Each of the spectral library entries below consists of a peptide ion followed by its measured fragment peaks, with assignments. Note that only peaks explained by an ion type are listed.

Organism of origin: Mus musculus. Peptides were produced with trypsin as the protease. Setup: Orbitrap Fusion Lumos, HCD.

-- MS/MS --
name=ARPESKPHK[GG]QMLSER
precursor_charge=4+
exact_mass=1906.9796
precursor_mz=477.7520
Ion m/z	INTENSITY	annotation
175.118	20	y(1)
211.118	17	b(2)-NH3
228.145	13	b(2)
391.192	100	y(3)
452.243	22	b(8)^2
454.243	29	b(4)
504.277	61	y(4)
513.278	14	a(5)
523.259	15	b(5)-H2O
541.271	19	b(5)
571.785	13	y(8)^2
620.318	22	y(9)^2
620.820	26	y(9)^2 iso1
635.319	37	y(5)
669.361	10	b(6)
763.383	12	y(6)
Match confidence: 99%

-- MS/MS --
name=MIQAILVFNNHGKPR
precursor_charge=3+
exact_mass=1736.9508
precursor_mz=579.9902
Ion m/z	INTENSITY	annotation
175.119	20	y(1)
217.136	100	a(2)
242.150	15	int. IQ
245.131	18	b(2)
272.172	21	y(2)
313.186	20	int. IQA
373.191	22	b(3)
444.228	19	b(4)
457.289	18	y(4)
485.253	32	y(8)^2
534.789	32	y(9)^2
591.330	59	y(10)^2
647.875	36	y(11)^2
653.370	29	b(6)-NH3
683.390	45	y(12)^2
738.908	41	y(13)-NH3^2
747.422	40	y(13)^2
822.437	19	y(7)
969.497	57	y(8)
1068.572	34	y(9)
1181.653	18	y(10)
Match confidence: 99%

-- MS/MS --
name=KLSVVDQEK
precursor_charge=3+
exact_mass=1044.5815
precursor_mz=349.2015
Ion m/z	INTENSITY	annotation
129.102	62	y(1)-H2O
130.086	15	y(1)-NH3
147.112	32	y(1)
214.191	15	a(2)
224.174	14	b(2)-H2O
225.159	12	b(2)-NH3
242.185	34	b(2)
244.092	38	int. DQ
258.109	14	int. QE
258.144	50	y(2)-H2O
276.154	36	y(2)
329.218	24	b(3)
386.203	25	y(3)-H2O
387.186	50	y(3)-NH3
400.292	40	a(4)
404.213	17	y(3)
410.278	12	b(4)-H2O
428.286	80	b(4)
519.240	100	y(4)
618.306	18	y(5)
Match confidence: 99%